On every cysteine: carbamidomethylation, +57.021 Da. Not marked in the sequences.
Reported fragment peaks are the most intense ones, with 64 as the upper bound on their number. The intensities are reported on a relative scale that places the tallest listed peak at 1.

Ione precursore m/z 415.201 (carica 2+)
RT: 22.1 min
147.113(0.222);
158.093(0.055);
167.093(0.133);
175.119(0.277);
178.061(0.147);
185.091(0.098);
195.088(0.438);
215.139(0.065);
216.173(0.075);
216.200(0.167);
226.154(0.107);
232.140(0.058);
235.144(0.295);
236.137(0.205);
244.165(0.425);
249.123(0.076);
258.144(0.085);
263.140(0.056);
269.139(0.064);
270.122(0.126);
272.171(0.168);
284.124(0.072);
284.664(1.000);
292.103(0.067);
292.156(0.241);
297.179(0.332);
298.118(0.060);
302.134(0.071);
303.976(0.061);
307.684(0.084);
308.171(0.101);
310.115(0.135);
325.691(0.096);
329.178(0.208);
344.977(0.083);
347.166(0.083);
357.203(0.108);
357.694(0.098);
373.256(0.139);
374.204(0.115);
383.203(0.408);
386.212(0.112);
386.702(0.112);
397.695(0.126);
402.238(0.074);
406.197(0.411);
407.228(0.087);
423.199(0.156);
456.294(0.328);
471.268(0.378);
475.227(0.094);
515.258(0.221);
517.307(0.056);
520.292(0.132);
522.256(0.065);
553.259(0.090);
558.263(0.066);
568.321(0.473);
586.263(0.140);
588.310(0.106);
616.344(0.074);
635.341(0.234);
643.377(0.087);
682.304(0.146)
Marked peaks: 158.093 -> y(1)-17 | 175.119 -> y(1) | 292.103 -> b(3)-18 | 297.179 -> y(5)-64^2 | 310.115 -> b(3) | 329.178 -> y(5)^2 | 373.256 -> y(3) | 383.203 -> parent-64^2 | 406.197 -> parent-18^2 | 456.294 -> y(4)-64 | 520.292 -> y(4)
Top candidate: DGHM[Oxidation]VVR
Posterior probability: 85%
Other possibilities: another sequence or form 15%
Mods: oxidation on M4; Chemical formula: C33H56N12O11S; Bonds covered: 4 of 6; Measured neutral mass: 828.387 Da; Order taken from the database: D1-G2

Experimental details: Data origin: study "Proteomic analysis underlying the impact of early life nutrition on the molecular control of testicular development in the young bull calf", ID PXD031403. Species: Bos taurus. The sample: material: testes parenchyma. Digestion of the proteins employed trypsin. Instrument: Q Exactive (fragmentation by HCD).